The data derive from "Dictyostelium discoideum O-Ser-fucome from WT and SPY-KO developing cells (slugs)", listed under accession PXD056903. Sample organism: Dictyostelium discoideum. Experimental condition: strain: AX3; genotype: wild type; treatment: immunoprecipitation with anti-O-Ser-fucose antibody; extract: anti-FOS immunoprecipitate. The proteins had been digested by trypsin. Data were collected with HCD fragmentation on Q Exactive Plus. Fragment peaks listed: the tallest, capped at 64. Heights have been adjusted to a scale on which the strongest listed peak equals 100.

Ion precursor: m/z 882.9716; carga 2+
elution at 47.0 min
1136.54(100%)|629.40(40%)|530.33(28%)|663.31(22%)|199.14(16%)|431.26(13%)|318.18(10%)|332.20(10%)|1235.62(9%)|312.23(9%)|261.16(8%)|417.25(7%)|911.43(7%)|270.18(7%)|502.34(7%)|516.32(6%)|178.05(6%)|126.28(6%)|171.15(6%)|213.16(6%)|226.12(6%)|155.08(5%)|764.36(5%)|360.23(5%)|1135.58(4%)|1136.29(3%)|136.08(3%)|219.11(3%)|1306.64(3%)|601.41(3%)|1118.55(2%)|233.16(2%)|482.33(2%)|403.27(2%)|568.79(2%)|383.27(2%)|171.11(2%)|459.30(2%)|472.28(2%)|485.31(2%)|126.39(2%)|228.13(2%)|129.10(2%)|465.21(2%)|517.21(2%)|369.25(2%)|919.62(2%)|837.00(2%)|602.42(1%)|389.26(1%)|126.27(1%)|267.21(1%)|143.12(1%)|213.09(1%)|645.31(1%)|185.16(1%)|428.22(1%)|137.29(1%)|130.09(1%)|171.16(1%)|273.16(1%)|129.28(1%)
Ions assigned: 465.21 [y4], 663.31 [y6 +PT], 764.36 [y7 +T], 911.43 [y8 +F], 1136.54 [y11 +PGA], 1235.62 [y12 +V], 1306.64 [y13 +A], 199.14 [b2 +VV], 312.23 [b3 +L], 459.30 [b4 +F], 530.33 [b5 +A], 629.40 [b6 +V], 129.10 [y1-H2O], 130.09 [y1-NH3], 171.15 [a2], 502.34 [a5], 601.41 [a6], 143.12 [AV-CO internal], 155.08 [PG internal], 171.11 [AV internal], 185.16 [VL-CO internal], 213.16 [VL internal], 219.11 [FA internal], 226.12 [PGA internal], 233.16 [LF-CO internal], 261.16 [LF internal], 318.18 [FAV internal], 332.20 [LFA internal], 360.23 [VLF internal], 517.21 [PTC(cam)SA internal]
Top candidate: VVLFAVPGAFTPTC(cam)SAK
Confidence in the match: 99%
Other possibilities: -
Molecular formula: C82H129N19O22S
Theoretical neutral mass: 1763.9280 Da
Mass error: +0.4 ppm
Intensity explained: 77%
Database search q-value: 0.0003
Organism: Dictyostelium discoideum
Precursor neutral mass: 1763.929 Da
Order not shown by the fragments: P7-A9, P12-T13, C14-K17